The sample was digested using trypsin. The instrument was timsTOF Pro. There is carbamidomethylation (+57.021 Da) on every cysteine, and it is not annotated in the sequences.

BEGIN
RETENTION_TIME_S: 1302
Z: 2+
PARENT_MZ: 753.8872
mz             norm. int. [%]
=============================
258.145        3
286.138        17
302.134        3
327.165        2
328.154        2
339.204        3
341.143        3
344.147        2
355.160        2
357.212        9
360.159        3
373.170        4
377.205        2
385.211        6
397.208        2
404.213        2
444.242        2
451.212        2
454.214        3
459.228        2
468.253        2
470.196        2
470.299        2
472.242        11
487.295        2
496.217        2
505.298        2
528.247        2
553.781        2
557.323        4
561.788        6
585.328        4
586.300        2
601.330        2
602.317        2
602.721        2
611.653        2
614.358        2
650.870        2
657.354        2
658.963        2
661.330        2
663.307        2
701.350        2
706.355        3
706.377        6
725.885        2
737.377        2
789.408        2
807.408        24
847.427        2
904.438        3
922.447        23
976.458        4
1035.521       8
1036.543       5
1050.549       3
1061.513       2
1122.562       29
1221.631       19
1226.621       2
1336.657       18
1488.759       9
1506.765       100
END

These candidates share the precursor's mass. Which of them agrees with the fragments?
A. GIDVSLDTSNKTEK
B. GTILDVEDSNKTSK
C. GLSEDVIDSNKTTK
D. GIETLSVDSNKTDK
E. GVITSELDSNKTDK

Selected: A, GIDVSLDTSNKTEK.

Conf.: 99%
Ion assignments:
m/z 1506.765: precursor
m/z 1122.562: y10
m/z 807.408: y7
m/z 922.447: y8
m/z 1221.631: y11
m/z 1336.657: y12
m/z 286.138: b3
m/z 472.242: b5
m/z 357.212: a4
m/z 1035.521: y9
m/z 561.788: y10 2+
m/z 706.377: y6
m/z 385.211: b4
m/z 585.328: b6
m/z 904.438: y8-H2O
m/z 258.145: a3
m/z 302.134: internal DVS
m/z 505.298: y4
m/z 404.213: y7 2+
m/z 602.317: y5-NH3
m/z 487.295: y4-H2O
m/z 377.205: y3
m/z 444.242: a5
m/z 601.330: y5-H2O
m/z 789.408: y7-H2O